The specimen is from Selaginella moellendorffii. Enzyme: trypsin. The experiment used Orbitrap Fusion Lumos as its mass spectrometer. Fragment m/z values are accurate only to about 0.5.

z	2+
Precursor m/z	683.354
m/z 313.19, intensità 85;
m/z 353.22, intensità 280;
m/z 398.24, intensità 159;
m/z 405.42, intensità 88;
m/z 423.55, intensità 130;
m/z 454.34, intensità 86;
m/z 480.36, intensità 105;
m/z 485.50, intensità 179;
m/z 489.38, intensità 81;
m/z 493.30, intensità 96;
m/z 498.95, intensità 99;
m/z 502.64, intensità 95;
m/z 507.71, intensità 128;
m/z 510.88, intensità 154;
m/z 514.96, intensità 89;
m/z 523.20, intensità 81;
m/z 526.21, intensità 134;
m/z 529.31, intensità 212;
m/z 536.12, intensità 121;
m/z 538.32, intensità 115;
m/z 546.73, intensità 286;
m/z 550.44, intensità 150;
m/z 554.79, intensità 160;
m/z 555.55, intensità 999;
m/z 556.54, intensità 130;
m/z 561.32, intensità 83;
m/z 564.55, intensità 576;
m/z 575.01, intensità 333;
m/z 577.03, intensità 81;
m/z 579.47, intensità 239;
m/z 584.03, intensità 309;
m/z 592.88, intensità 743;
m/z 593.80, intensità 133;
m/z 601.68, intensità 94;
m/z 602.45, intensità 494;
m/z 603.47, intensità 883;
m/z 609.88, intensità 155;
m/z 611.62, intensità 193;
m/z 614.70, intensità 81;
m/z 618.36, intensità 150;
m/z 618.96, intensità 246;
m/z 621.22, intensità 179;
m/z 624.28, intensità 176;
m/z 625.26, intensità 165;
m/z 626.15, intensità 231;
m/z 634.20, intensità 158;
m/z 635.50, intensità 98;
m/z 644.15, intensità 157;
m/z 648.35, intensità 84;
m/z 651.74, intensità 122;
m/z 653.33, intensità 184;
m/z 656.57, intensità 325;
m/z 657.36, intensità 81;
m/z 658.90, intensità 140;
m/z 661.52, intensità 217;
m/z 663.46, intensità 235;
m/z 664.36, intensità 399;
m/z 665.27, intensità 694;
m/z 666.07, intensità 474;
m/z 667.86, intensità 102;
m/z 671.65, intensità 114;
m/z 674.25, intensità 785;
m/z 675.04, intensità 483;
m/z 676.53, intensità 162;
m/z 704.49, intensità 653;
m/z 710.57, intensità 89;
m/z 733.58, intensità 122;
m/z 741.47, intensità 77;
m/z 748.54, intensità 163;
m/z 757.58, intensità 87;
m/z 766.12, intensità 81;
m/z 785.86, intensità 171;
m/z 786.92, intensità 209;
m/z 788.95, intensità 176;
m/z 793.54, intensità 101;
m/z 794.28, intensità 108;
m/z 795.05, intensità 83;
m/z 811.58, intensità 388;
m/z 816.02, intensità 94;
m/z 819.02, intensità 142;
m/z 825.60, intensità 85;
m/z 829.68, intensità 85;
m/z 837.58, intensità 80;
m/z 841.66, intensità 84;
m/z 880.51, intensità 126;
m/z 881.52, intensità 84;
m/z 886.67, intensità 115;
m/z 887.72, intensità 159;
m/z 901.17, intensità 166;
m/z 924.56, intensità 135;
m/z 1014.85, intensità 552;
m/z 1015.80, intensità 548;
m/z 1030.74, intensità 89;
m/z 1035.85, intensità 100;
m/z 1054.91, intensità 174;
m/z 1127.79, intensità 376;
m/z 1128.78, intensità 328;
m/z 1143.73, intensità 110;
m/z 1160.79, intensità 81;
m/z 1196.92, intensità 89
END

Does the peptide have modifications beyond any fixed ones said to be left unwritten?
None to report.

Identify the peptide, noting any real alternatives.
VRDALTTEQLGY 99%

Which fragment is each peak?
{"480.36": "y4", "710.57": "y6", "811.58": "y7", "924.56": "y8", "555.55": "b5", "656.57": "b6", "757.58": "b7", "886.67": "b8", "1127.79": "b10", "564.55": "b10 2+", "793.54": "y7-H2O", "674.25": "prec-H2O 2+", "556.54": "b5 isotope", "1128.78": "b10 isotope"}

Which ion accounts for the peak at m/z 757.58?
The ion b7 accounts for m/z 757.58: the first 7 residues (VRDALTT), charge 1+.

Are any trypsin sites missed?
Yes; the enzyme missed 1, after R2.

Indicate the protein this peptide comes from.
Tyrosinase copper-binding domain-containing protein (SELMODRAFT_164684, D8QTP9), residues 413 to 424 (other genes whose proteins hold it: 1).